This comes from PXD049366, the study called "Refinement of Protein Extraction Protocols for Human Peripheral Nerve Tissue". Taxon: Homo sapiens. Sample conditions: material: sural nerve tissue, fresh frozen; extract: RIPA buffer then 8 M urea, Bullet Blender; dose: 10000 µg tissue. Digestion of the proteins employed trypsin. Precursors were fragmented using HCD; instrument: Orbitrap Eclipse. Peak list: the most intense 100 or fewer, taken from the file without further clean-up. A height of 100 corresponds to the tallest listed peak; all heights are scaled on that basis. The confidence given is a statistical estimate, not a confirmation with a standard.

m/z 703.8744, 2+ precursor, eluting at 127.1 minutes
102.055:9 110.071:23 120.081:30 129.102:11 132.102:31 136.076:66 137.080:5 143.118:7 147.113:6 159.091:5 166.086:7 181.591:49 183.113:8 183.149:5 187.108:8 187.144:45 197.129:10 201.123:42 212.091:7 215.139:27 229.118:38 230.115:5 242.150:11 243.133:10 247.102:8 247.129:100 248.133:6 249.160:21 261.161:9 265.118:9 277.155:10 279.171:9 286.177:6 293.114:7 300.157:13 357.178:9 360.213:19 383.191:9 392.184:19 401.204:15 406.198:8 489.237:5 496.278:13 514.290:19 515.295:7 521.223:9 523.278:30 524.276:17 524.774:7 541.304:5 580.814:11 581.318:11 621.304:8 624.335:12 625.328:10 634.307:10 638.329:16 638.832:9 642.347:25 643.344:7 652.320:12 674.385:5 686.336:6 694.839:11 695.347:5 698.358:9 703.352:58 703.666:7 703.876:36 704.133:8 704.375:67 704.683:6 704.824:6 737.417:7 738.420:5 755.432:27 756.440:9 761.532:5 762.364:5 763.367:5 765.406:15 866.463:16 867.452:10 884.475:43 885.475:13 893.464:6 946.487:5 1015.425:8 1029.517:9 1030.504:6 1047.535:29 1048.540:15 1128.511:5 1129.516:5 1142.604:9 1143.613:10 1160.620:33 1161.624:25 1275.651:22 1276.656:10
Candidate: TLADLQLEYLDL
Match confidence: near certain, 99%
PTMs: none
Formula: C64H103N13O22
Calculated mass: 1405.7341 Da
Precursor mass error: +0.1 ppm
Matched intensity: 63%
Protein match: Aldo-keto reductase family 1 member A1 (AKR1A1, P14550)
Residues: 98-109
Protein's organism: Homo sapiens
Termini: one end was not made by the enzyme
Order not shown by the fragments: T1-L2
Ions assigned:
102.06,imm(E)
132.10,y_1
136.08,imm(Y)
137.08,imm(Y) 13C
187.14,a_2
197.13,b_2-H2O
215.14,b_2
229.12,y_2-H2O
242.15,internal-LQ
243.13,internal-LE
247.13,y_2
248.13,y_2 13C
249.16,internal-YL-CO
265.12,internal-EY-CO
277.16,internal-YL
286.18,b_3
293.11,internal-EY
300.16,internal-LAD
357.18,internal-DLQ
360.21,y_3
383.19,b_4-H2O
392.18,internal-YLD
401.20,b_4
406.20,internal-LEY
496.28,b_5-H2O
514.29,b_5
515.30,b_5 13C
521.22,internal-EYLD
523.28,y_4
624.34,b_6-H2O
634.31,y_5-H2O
642.35,b_6
652.32,y_5
703.88,precursor(2+)
737.42,b_7-H2O
738.42,b_7-H2O 13C
755.43,b_7
756.44,b_7 13C
765.41,y_6
866.46,b_8-H2O
867.45,b_8-NH3
884.48,b_8
885.48,b_8 13C
893.46,y_7
1030.50,b_9-NH3
1047.54,b_9
1048.54,b_9 13C
1142.60,b_10-H2O
1143.61,b_10-H2O 13C
1160.62,b_10
1161.62,b_10 13C
1275.65,b_11
1276.66,b_11 13C